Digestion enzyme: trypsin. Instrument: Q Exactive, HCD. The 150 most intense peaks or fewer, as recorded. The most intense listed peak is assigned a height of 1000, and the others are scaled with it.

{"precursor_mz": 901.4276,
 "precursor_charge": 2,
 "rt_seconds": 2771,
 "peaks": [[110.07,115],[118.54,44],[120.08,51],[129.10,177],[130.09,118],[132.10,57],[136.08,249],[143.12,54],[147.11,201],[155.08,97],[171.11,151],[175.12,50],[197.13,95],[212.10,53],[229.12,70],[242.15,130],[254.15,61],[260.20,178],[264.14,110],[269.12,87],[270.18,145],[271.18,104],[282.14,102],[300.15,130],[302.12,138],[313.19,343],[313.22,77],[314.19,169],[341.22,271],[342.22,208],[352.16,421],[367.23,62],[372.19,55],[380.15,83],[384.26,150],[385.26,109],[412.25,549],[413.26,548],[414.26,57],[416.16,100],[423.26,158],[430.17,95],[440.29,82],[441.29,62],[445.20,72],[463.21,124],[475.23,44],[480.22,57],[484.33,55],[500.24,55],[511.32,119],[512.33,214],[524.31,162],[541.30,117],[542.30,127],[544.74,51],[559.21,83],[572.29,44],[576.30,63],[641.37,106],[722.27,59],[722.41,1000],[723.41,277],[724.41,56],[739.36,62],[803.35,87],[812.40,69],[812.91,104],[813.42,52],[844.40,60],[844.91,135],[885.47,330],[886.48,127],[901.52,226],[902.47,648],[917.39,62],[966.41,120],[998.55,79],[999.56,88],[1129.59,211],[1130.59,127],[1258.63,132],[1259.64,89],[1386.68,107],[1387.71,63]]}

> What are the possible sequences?
GGPGM(+15.99)QEMLYPTTYLK (99%)

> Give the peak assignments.
129.10 y1-H2O | 130.09 y1-NH3 | 136.08 imm. Y | 147.11 y1 | 212.10 b3 | 260.20 y2 | 269.12 b4 | 282.14 internal PTT-H2O | 300.15 internal PTT | 302.12 internal PGM(+15.99) | 352.16 b5-CH4SO | 416.16 b5 | 423.26 y3 | 430.17 internal PGM(+15.99)Q | 480.22 b6-CH4SO | 524.31 y4 | 576.30 internal PTTYL | 722.41 y6 | 723.41 y6 13C | 724.41 y6 13C2 | 812.40 y14-CH4SO++ | 812.91 y14-CH4SO++ 13C | 813.42 y14-CH4SO++ 13C2 | 844.40 y14++ | 885.47 y7 | 886.48 y7 13C | 917.39 b9 | 998.55 y8 | 999.56 y8 13C | 1129.59 y9 | 1130.59 y9 13C | 1258.63 y10 | 1259.64 y10 13C | 1386.68 y11

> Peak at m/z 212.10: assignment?
The signal at m/z 212.10 corresponds to b3, namely the first 3 residues (GGP), charge 1+.